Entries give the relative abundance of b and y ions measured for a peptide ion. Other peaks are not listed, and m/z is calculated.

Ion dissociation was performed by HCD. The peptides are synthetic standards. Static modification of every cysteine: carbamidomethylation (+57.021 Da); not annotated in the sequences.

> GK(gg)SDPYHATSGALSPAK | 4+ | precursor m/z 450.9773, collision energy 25
```text
147.113 | 200 [y1]
158.105 | 90 [y3^2]
201.621 | 120 [y4^2]
218.150 | 100 [y2]
258.163 | 90 [y5^2]
300.167 | 100 [b2]
315.203 | 550 [y3]
387.199 | 50 [b3]
402.235 | 790 [y4]
451.751 | 100 [y10^2]
496.236 | 50 [b14^3]
501.248 | 70 [y15^3]
502.226 | 90 [b4]
515.319 | 260 [y5]
536.246 | 50 [b9^2]
579.762 | 40 [b10^2]
586.356 | 40 [y6]
599.278 | 180 [b5]
608.273 | 410 [b11^2]
643.792 | 1000 [b12^2]
650.338 | 50 [y13^2]
700.334 | 130 [b13^2]
751.368 | 50 [y15^2]
899.401 | 50 [b7]
```

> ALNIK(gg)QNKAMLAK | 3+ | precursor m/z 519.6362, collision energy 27
```text
147.113 | 70 [y1]
185.128 | 130 [b2]
218.150 | 30 [y2]
299.171 | 60 [b3]
331.234 | 10 [y3]
388.228 | 20 [y7^2]
452.258 | 30 [y8^2]
462.274 | 30 [y4]
533.312 | 40 [y5]
573.327 | 230 [y9^2]
629.869 | 250 [y10^2]
670.379 | 20 [b11^2]
686.890 | 1000 [y11^2]
743.432 | 70 [y12^2]
775.449 | 30 [y7]
903.508 | 30 [y8]
1145.646 | 20 [y9]
1226.667 | 10 [b10]
```

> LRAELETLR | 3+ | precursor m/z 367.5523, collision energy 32
```text
175.119 | 450 [y1]
195.129 | 20 [y3^2]
235.640 | 40 [b4^2]
270.192 | 140 [b2]
288.203 | 200 [y2]
341.230 | 100 [b3]
389.251 | 590 [y3]
470.272 | 1000 [b4]
494.283 | 20 [y8^2]
518.293 | 290 [y4]
583.356 | 210 [b5]
631.377 | 30 [y5]
712.399 | 40 [b6]
```

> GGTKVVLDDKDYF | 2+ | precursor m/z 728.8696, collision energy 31
```text
166.086 | 111 [y1]
216.098 | 49 [b3]
329.150 | 321 [y2]
344.193 | 161 [b4]
443.261 | 876 [b5]
542.330 | 469 [b6]
564.798 | 1000 [b11^2]
572.271 | 161 [y4]
621.324 | 99 [y10^2]
646.330 | 481 [b12^2]
671.848 | 86 [y11^2]
687.298 | 198 [y5]
770.441 | 210 [b8]
802.325 | 198 [y6]
885.468 | 173 [b9]
915.409 | 333 [y7]
1013.563 | 86 [b10]
1014.478 | 420 [y8]
1113.546 | 185 [y9]
1128.589 | 148 [b11]
```

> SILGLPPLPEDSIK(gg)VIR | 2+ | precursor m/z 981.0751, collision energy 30
```text
175.119 | 10 [y1]
201.123 | 40 [b2]
314.207 | 10 [b3]
371.229 | 140 [b4]
484.313 | 30 [b5]
585.828 | 30 [y9^2]
642.370 | 10 [y10^2]
690.896 | 20 [y11^2]
739.422 | 1000 [y12^2]
829.525 | 40 [y6]
944.552 | 10 [y7]
1170.648 | 110 [y9]
1380.785 | 60 [y11]
1477.837 | 270 [y12]
```

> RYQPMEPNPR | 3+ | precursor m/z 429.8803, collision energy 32
```text
175.119 | 90 [y1]
224.619 | 100 [b3^2]
242.137 | 90 [y4^2]
272.172 | 200 [y2]
273.145 | 30 [b4^2]
320.172 | 100 [b2]
386.215 | 70 [y3]
420.705 | 20 [y7^2]
448.230 | 1000 [b3]
483.267 | 790 [y4]
545.283 | 30 [b4]
612.310 | 200 [y5]
676.324 | 110 [b5]
743.350 | 50 [y6]
805.366 | 60 [b6]
840.403 | 20 [y7]
```

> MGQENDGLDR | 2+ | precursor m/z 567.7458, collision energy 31
```text
175.119 | 360 [y1]
189.069 | 210 [b2]
290.146 | 270 [y2]
317.128 | 350 [b3]
345.164 | 30 [y6^2]
403.230 | 90 [y3]
446.170 | 120 [b4]
460.251 | 680 [y4]
473.715 | 160 [y8^2]
502.226 | 120 [y9^2]
575.278 | 380 [y5]
689.321 | 790 [y6]
818.364 | 1000 [y7]
946.422 | 150 [y8]
1003.444 | 900 [y9]
```

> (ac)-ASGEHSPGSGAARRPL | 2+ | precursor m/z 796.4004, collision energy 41
```text
201.087 | 100 [b2]
229.155 | 230 [y2]
258.108 | 220 [b3]
383.162 | 140 [b8^2]
385.256 | 240 [y3]
387.151 | 130 [b4]
491.283 | 190 [y10^2]
524.210 | 1000 [b5]
534.799 | 120 [y11^2]
541.357 | 30 [y4]
603.329 | 260 [y12^2]
604.276 | 20 [b13^2]
611.242 | 420 [b6]
612.394 | 20 [y5]
667.850 | 20 [y13^2]
682.327 | 80 [b14^2]
696.361 | 40 [y14^2]
730.853 | 80 [b15^2]
765.316 | 20 [b8]
827.485 | 40 [y8]
884.506 | 30 [y9]
980.407 | 10 [b11]
981.559 | 430 [y10]
1068.591 | 150 [y11]
1205.650 | 30 [y12]
1207.545 | 20 [b13]
```